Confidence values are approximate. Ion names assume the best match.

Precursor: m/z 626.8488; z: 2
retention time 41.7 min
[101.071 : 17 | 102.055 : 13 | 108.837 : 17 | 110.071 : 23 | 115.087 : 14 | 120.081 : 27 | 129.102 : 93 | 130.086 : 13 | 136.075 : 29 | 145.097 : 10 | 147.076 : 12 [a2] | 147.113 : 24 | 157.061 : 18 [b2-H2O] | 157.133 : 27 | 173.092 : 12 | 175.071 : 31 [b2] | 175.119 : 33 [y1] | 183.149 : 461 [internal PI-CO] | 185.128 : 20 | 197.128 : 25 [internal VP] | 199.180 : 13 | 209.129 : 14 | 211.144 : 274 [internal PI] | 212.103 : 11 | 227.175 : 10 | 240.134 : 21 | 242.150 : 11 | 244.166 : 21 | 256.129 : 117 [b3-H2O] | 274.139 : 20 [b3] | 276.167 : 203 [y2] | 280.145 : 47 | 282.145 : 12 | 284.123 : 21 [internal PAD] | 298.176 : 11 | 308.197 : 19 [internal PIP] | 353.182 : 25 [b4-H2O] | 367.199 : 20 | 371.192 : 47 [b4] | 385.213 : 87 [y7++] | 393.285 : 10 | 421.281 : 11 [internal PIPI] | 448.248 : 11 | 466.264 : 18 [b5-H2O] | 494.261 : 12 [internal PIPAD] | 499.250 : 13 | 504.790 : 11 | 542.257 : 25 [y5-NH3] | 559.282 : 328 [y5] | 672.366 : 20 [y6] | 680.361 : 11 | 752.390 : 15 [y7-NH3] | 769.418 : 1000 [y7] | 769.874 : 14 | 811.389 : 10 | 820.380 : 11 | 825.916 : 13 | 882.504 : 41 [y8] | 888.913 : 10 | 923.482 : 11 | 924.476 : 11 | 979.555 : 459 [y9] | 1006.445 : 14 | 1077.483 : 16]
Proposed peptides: {"SSVPIPIPADTR": 0.99}
Modifications: none
Formula: C55H93N15O18
Monoisotopic mass: 1251.6823 Da
Error: +0.6 ppm
Bonds covered: 8 of 11
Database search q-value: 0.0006
Measured neutral mass: 1251.683 Da
Order taken from the database: P8-D10

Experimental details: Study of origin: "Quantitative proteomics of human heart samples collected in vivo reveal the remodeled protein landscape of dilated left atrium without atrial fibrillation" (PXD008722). The sample was sourced from Homo sapiens. The sample: material: right atrium biopsy; clinical group: mitral valve regurgitation; fraction: 1. Enzyme used for proteolysis: trypsin. The measurements used Q Exactive as the mass spectrometer and HCD for fragmentation.